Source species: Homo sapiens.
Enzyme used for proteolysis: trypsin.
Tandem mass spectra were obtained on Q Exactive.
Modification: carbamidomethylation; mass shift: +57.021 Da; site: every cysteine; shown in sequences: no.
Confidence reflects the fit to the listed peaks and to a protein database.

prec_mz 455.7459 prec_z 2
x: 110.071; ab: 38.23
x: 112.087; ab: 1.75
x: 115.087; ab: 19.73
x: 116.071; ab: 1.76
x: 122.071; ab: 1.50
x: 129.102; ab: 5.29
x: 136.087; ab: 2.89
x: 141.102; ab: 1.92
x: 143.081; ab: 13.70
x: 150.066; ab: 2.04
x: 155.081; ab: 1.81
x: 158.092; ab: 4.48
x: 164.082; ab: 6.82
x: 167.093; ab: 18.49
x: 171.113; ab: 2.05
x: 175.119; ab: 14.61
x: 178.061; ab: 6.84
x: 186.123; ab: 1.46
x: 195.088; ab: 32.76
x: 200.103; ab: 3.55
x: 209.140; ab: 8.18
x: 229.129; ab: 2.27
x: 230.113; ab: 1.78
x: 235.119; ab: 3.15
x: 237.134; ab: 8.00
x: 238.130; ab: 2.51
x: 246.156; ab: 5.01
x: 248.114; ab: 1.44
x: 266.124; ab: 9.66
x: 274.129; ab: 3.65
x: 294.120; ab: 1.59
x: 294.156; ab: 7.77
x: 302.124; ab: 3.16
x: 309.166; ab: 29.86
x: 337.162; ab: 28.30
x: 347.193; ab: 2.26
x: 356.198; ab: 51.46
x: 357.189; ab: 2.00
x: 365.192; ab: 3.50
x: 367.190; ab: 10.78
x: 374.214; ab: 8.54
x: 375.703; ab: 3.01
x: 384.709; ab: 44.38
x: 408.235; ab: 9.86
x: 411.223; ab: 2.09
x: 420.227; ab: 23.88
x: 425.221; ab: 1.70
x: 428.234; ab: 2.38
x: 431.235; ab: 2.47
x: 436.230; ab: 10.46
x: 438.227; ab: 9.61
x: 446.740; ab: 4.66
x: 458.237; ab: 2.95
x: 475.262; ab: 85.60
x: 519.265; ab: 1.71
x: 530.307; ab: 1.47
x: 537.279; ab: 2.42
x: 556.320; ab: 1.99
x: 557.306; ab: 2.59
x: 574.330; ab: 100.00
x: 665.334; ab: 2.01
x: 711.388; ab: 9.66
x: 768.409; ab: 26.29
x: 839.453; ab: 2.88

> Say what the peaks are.
175.119  y1
246.156  y2
374.214  y3
475.262  y4
574.330  y5
711.388  y6
356.198  y6++
768.409  y7
384.709  y7++
839.453  y8
420.227  y8++
143.081  b2
200.103  b3
337.162  b4
436.230  b5
537.279  b6
665.334  b7
158.092  y1-NH3
229.129  y2-NH3
357.189  y3-NH3
458.237  y4-NH3
556.320  y5-H2O
557.306  y5-NH3
347.193  y6-H2O++
375.703  y7-H2O++
411.223  y8-H2O++
519.265  b6-H2O
115.087  a2
309.166  a4
408.235  a5
446.740  prec-H2O++
167.093  int GH-CO
195.088  int GH
209.140  int HV-CO
230.113  int TQ
237.134  int HV
266.124  int AGH
294.156  int GHV
365.192  int AGHV
110.071  H immonium
112.087  R-NH3 immonium

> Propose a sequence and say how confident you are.
AAGHVTQAR
Probability: 0.99

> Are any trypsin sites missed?
No missed cleavages.

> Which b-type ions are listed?
b2, b3, b4, b5, b6 and b7.

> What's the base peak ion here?
The ion y5 gives the peak at m/z 574.330; it corresponds to the last 5 residues (VTQAR), charge 1+.